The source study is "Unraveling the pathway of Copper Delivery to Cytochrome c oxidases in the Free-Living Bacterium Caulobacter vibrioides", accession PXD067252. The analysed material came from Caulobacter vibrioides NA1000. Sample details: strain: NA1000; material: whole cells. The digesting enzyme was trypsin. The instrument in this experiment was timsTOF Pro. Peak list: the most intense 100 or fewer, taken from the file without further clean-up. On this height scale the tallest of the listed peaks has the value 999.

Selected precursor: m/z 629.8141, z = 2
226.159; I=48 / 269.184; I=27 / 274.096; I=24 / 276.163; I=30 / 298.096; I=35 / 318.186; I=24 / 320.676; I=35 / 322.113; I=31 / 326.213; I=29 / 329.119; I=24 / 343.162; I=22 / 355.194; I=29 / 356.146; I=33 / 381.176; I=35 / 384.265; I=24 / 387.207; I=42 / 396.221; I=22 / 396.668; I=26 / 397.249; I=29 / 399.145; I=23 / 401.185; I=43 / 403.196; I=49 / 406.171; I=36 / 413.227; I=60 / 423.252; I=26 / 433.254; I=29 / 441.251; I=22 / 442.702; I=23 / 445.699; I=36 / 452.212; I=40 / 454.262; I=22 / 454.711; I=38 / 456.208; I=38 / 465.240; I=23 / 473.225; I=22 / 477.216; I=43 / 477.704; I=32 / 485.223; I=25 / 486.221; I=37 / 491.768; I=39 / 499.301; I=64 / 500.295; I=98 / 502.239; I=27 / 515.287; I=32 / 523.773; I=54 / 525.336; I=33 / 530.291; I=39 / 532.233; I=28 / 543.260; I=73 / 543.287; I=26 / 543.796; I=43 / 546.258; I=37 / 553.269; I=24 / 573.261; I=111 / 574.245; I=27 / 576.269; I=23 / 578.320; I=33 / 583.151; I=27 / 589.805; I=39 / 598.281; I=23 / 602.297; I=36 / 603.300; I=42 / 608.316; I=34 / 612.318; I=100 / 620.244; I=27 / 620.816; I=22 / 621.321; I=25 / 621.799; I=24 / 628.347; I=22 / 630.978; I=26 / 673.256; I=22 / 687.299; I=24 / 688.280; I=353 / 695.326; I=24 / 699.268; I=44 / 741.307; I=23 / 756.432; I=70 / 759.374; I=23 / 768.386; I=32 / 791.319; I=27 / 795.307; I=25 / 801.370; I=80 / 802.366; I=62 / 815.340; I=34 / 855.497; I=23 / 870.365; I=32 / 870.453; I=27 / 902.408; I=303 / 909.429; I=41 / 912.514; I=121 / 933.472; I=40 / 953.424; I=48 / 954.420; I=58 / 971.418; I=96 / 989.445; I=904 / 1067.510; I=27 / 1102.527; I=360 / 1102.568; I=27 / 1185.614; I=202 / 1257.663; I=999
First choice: GVLSTIDC[+57.0215]HTR (prob. 99%)
Calculated mass: 1257.6136 Da
Mass error: +0.1 ppm
Matched intensity: 38%
Protein: Type IV secretory pathway, VirB6 channel protein (CCNA_02502, A0A0H3CAU1)
Fragment ions: 276.163 [y2]; 399.145 [C[+57.0215]HT internal]; 401.185 [y6^2+]; 413.227 [y3]; 442.702 [y7-H2O^2+]; 486.221 [y8-H2O^2+]; 543.260 [y9-NH3^2+]; 573.261 [y4]; 620.816 [p-H2O^2+]; 621.321 [p-H2O^2+ iso1]; 688.280 [y5]; 801.370 [y6]; 902.408 [y7]; 971.418 [y8-H2O]; 989.445 [y8]; 1102.527 [y9]